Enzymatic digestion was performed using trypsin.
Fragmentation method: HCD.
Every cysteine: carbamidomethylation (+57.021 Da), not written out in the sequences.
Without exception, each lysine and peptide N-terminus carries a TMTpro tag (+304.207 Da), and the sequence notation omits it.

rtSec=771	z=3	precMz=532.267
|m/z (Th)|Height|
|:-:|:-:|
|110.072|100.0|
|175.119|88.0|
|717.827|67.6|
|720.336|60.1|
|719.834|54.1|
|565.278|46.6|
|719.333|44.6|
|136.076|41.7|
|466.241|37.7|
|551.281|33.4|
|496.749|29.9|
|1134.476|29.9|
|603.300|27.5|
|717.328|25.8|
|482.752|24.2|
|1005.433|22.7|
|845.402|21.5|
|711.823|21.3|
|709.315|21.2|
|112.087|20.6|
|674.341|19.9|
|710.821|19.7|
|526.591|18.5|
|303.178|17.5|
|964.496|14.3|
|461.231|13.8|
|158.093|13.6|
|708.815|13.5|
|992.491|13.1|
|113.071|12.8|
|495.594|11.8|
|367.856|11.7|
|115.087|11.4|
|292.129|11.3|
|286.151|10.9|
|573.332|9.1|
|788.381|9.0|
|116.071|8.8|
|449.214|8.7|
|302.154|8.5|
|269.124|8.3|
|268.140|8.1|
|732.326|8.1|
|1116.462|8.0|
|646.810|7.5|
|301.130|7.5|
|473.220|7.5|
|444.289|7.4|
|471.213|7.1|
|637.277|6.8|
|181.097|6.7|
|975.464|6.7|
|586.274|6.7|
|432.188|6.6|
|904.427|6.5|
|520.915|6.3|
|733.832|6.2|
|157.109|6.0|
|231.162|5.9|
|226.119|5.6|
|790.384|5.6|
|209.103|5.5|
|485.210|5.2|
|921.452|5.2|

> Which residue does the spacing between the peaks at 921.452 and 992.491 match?
The distance between the peaks is 71.039, which fits the residue mass of alanine (A), 71.037.

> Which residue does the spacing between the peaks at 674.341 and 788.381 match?
Gap: 114.040 | Match: asparagine (N) | Residue mass: 114.043

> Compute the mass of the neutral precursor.
It is 1593.779 Da, since (m/z − 1.00728) × 3 gives that value.

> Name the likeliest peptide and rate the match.
RECGNAHYQR [99%]

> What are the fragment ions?
110.072,Imm-H
112.087,Imm-R-NH3
136.076,Imm-Y
157.109,y1-H2O+
158.093,y1-NH3+
175.119,y1+
209.103,int AH
231.162,b1++
286.151,y2-NH3+
292.129,int YQ
301.130,int HY
302.154,y4++
303.178,y2+
449.214,y3-NH3+
461.231,b5++
466.241,y3+
496.749,b6++
526.591,p-NH3+++
565.278,b7++
573.332,b2-NH3+
586.274,y4-NH3+
603.300,y4+
646.810,b8++
674.341,y5+
788.381,y6+
790.384,b4-NH3+
845.402,y7+
904.427,b5-NH3+
921.452,b5+
964.496,a6+
975.464,b6-NH3+
992.491,b6+
1005.433,y8+
1116.462,y9-H2O+
1134.476,y9+

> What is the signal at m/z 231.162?
m/z 231.162 is identified as b1++, representing the first residue (R), charge 2+.

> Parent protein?
Peptidyl-prolyl cis-trans isomerase FKBP8 (FKBP8, Q14318, Homo sapiens), residues 225 to 234.

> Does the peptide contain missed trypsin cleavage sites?
Missed cleavage count: 1; located after R1.

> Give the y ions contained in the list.
y1, y2, y3, y4, y5, y6, y7, y8 and y9.